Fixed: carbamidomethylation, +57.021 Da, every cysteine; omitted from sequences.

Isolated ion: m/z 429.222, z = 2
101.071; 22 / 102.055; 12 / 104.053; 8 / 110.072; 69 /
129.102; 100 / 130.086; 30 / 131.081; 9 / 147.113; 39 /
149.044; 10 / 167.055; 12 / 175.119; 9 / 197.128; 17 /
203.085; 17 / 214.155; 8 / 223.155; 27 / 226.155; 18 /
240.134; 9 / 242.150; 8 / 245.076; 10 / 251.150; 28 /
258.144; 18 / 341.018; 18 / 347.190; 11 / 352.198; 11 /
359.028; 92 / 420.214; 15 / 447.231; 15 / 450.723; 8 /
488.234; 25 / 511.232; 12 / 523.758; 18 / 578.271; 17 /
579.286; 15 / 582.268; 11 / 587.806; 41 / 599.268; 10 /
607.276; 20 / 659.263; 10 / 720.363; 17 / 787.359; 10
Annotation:
ion	m/z
y4	488.23
b2 +QL	242.15
y2-H2O	245.08
y5-NH3	599.27
b3-H2O	352.20
a1	101.07
a2	214.16
prec-H2O²⁺	420.21
imm. E	102.06
ID: QLQPKED
Certainty: highly likely, 85%
Mods: none | Theoretical neutral mass: 856.4290 Da | Protein: Vitamin K epoxide reductase complex subunit 1-like protein 1 (Vkorc1l1, Q6TEK5) | Location: 170-176 | Species: Mus musculus
Probable second peptide in the scan: HLMEAEK (2+), giving y1 147.11, b2 251.15, y3 347.19, b4 511.23, b5 582.27, y5 607.28, y6 720.36

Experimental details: Source organism: Mus musculus. Experimental condition: genotype: wild type; material: intestine; extract: integral membrane fraction (carbonate-extracted); time: adult. The protein sample was treated with trypsin for digestion.